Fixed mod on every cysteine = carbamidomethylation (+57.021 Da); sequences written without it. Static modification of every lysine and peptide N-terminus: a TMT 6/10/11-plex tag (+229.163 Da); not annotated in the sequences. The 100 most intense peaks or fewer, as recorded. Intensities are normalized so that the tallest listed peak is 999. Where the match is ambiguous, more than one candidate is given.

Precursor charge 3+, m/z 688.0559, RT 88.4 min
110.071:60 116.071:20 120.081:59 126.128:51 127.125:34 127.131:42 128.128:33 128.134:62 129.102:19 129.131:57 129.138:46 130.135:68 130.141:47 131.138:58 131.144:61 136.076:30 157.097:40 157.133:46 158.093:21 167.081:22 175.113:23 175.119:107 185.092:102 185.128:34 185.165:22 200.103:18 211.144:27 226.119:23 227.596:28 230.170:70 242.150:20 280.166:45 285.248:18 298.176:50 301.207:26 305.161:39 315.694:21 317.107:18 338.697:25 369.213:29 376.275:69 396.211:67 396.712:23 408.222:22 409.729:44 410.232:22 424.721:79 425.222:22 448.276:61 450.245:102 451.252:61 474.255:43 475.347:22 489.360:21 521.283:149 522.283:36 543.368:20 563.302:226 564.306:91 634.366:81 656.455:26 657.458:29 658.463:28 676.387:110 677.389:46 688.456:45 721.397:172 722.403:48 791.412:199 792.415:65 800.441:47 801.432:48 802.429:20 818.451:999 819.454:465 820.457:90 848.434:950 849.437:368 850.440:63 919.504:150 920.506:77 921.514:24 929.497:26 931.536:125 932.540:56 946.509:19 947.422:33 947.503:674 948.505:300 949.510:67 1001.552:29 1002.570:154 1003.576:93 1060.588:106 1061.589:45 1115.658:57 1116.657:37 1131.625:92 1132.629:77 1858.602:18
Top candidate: AFDLDGVLALPSIAGAFR (confidence 0.99)
Modifications: only the fixed ones
Explained intensity: 90%
Cleavages seen: 15 of 17
Source protein: Bifunctional epoxide hydrolase 2 (Ephx2, P34914)
Termini: one end was not made by the enzyme
Order not fixed by the main ion series: G15-F17
Assigned peaks: 120.081 = immonium F, 126.128 = tag reporter, 127.125 = tag reporter, 127.131 = tag reporter, 128.128 = tag reporter, 128.134 = tag reporter, 129.102 = GV-CO internal, 129.131 = tag reporter, 129.138 = tag reporter, 130.135 = tag reporter, 130.141 = tag reporter, 131.138 = tag reporter, 131.144 = tag reporter, 157.097 = GV internal, 157.133 = LA-CO internal, 158.093 = y1-NH3, 167.081 = PS-H2O internal, 175.119 = y1, 185.092 = PS internal, 185.128 = LA internal, 200.103 = AGA internal, 211.144 = LP internal, 230.170 = whole tag, 242.150 = IAG internal, 280.166 = LPS-H2O internal, 298.176 = LPS internal, 301.207 = b1, 305.161 = y2-NH3, 369.213 = ALPS internal, 409.729 = y8++, 410.232 = y8++ 13C, 448.276 = b2, 450.245 = y4, 451.252 = y4 13C, 521.283 = y5, 522.283 = y5 13C, 563.302 = b3, 564.306 = b3 13C, 634.366 = y6, 676.387 = b4, 677.389 = b4 13C, 721.397 = y7, 722.403 = y7 13C, 791.412 = b5, 792.415 = b5 13C, 800.441 = y8-H2O, 801.432 = y8-NH3, 802.429 = y8-NH3 13C, 818.451 = y8, 819.454 = y8 13C, 820.457 = y8 13C2, 848.434 = b6, 849.437 = b6 13C, 850.440 = b6 13C2, 919.504 = a7, 920.506 = a7 13C, 921.514 = a7 13C2, 929.497 = b7-H2O, 931.536 = y9, 932.540 = y9 13C, 947.503 = b7, 948.505 = b7 13C, 949.510 = b7 13C2, 1002.570 = y10, 1003.576 = y10 13C, 1060.588 = b8, 1061.589 = b8 13C, 1115.658 = y11, 1116.657 = y11 13C, 1131.625 = b9, 1132.629 = b9 13C

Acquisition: Taxon: Mus musculus. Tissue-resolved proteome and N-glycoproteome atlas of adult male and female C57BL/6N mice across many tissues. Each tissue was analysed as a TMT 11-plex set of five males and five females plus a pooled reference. Cleavage enzyme: trypsin. The instrument in this experiment was Orbitrap Exploris 240; ions were fragmented by HCD.